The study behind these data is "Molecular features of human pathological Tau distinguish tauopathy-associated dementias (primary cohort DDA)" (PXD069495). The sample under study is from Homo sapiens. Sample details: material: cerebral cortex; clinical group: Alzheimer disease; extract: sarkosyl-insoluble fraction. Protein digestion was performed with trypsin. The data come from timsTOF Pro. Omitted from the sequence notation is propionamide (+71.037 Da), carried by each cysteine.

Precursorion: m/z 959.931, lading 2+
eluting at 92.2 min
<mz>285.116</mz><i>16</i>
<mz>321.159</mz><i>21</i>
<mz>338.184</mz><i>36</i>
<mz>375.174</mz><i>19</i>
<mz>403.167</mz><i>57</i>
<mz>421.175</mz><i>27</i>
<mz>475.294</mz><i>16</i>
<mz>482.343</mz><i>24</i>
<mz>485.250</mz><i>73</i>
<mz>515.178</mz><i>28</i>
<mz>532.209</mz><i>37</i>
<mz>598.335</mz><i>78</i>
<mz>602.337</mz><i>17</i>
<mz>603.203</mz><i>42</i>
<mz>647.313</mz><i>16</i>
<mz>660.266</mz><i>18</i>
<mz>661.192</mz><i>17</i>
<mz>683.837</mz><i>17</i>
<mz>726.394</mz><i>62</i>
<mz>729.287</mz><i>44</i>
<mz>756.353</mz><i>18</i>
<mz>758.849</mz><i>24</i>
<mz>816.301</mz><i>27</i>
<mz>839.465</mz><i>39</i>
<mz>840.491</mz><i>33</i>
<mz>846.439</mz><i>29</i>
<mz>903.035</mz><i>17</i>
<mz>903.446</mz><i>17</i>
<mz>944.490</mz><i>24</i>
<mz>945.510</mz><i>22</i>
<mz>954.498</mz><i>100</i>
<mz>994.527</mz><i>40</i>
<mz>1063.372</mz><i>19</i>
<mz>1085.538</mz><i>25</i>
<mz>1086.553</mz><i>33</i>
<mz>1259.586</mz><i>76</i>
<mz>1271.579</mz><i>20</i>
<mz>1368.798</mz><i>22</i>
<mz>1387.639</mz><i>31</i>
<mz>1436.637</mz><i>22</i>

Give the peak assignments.
954.50 y7, 598.34 y4, 1259.59 y9, 485.25 y3, 726.39 y5, 403.17 b3, 839.47 y6, 532.21 b4, 338.18 y2, 1387.64 y10, 515.18 b4-NH3, 816.30 b6-H2O, 1085.54 y8, 758.85 y11++, 321.16 y2-NH3, 375.17 a3, 660.27 b5

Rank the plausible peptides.
  [-17.0265]-QQYEQCMDLQLFYR, probability 99%

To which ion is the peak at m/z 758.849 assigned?
m/z 758.849 represents y11++, namely the last 11 residues (EQCMDLQLFYR), charge 2+.